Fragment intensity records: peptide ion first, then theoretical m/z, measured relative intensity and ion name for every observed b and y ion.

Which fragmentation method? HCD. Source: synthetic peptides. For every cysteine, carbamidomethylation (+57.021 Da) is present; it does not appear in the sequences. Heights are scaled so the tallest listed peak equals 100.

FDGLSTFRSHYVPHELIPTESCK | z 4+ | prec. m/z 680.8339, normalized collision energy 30
147.113	12	y1+
263.103	28	b2+
307.143	7	y2+
320.124	25	b3+
361.163	26	y6++
394.175	12	y3+
417.705	5	y7++
548.935	8	b14+++
574.778	9	b10++
591.950	27	b15+++
629.644	21	b16+++
655.824	29	y11++
656.309	36	b11++
667.339	6	b17+++
721.319	100	y6+
734.365	9	y18+++
763.376	36	y19+++
801.070	7	y20+++
820.078	53	y21+++
834.403	16	y7+
858.420	32	y22+++
858.741	34	b22+++
947.487	11	y8+
1410.680	5	b12+

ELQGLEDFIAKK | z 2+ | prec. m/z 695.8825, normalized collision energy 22
147.113	14	y1+
243.134	14	b2+
275.208	9	y2+
346.245	19	y3+
371.193	20	b3+
428.214	6	b4+
459.329	5	y4+
510.790	5	y9++
541.298	11	b5+
574.819	100	y10++
606.397	22	y5+
631.361	28	y11++
670.341	5	b6+
721.424	20	y6+
785.368	12	b7+
850.467	50	y7+
932.436	4	b8+
963.551	15	y8+
1020.572	92	y9+
1045.520	6	b9+
1116.557	7	b10+
1148.631	26	y10+
1244.652	5	b11+

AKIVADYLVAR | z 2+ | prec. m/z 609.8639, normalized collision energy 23
175.119	5	y1+
200.139	100	b2+
246.156	7	y2+
313.223	44	b3+
345.224	7	y3+
412.292	25	b4+
453.756	1	y8++
458.309	5	y4+
483.329	10	b5+
510.298	3	y9++
574.345	12	y10++
598.356	6	b6+
621.372	10	y5+
736.399	11	y6+
761.419	1	b7+
807.436	28	y7+
874.503	1	b8+
906.504	37	y8+
973.572	1	b9+
1019.588	40	y9+
1044.609	1	b10+

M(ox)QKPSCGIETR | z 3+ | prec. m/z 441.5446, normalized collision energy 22
175.119	5	y1+
203.108	1	y3++
259.650	9	y4++
276.101	12	b2+
276.167	15	y2+
288.161	4	y5++
294.644	2	b5++
368.176	11	y6++
374.659	17	b6++
403.170	14	b7++
404.196	4	b3+
405.209	100	y3+
411.692	1	y7++
459.712	12	b8++
460.219	27	y8++
501.249	4	b4+
518.293	20	y4+
524.266	57	y9++
574.757	2	b10++
575.315	61	y5+
588.281	16	b5+
588.296	16	y10++
735.345	5	y6+
748.312	3	b6+
805.333	14	b7+
822.377	1	y7+
918.417	1	b8+
919.430	3	y8+

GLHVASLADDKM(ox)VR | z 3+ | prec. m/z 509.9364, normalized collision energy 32
171.113	22	b2+
175.119	36	y1+
274.187	19	y2+
275.163	22	y4++
308.172	100	b3+
332.676	72	y5++
407.240	31	b4+
421.223	17	y3+
425.708	19	y7++
482.250	22	y8++
525.766	26	y9++
549.318	26	y4+
561.285	60	y10++
565.309	28	b6+
610.819	46	y11++
664.345	30	y5+
679.348	20	y12++
779.372	32	y6+
850.409	30	y7+

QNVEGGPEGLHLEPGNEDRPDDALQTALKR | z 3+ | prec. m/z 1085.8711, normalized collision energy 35
175.119	56	y1+
243.109	34	b2+
342.177	11	b3+
487.335	7	y4+
588.383	6	y5+
692.389	24	y12++
716.441	5	y6+
749.902	11	y13++
899.956	6	y16++
900.562	61	y8+
948.482	100	y17++
1013.003	21	y18++
1015.589	30	y9+
1069.545	27	y19++
1138.075	18	y20++
1223.128	7	y22++
1227.669	18	y11+
1336.175	5	y24++
1383.770	4	y12+

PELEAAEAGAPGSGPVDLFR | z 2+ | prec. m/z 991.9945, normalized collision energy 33
175.119	10	y1+
227.103	50	b2+
322.187	5	y2+
340.187	34	b3+
435.271	32	y3+
469.229	35	b4+
522.777	2	y10++
540.266	23	b5+
550.298	5	y4+
611.304	14	b6+
740.346	11	b7+
746.420	4	y6+
803.441	7	y7+
811.383	6	b8+
868.405	7	b9+
890.473	4	y8+
939.442	5	b10+
947.495	6	y9+
1044.547	100	y10+
1115.584	14	y11+
1172.606	50	y12+
1243.643	38	y13+
1372.686	26	y14+
1443.723	22	y15+
1514.760	16	y16+
1643.802	6	y17+
1756.886	2	y18+

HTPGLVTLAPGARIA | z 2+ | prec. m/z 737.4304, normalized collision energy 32
203.139	3	y2+
239.114	93	b2+
506.272	1	b5+
584.352	15	y6+
605.341	2	b6+
618.377	6	y13++
655.389	9	y7+
668.901	3	y14++
692.907	1	b14++
768.473	6	y8+
869.520	17	y9+
968.589	11	y10+
1081.673	2	y11+
1138.694	6	y12+
1235.747	100	y13+
1336.795	5	y14+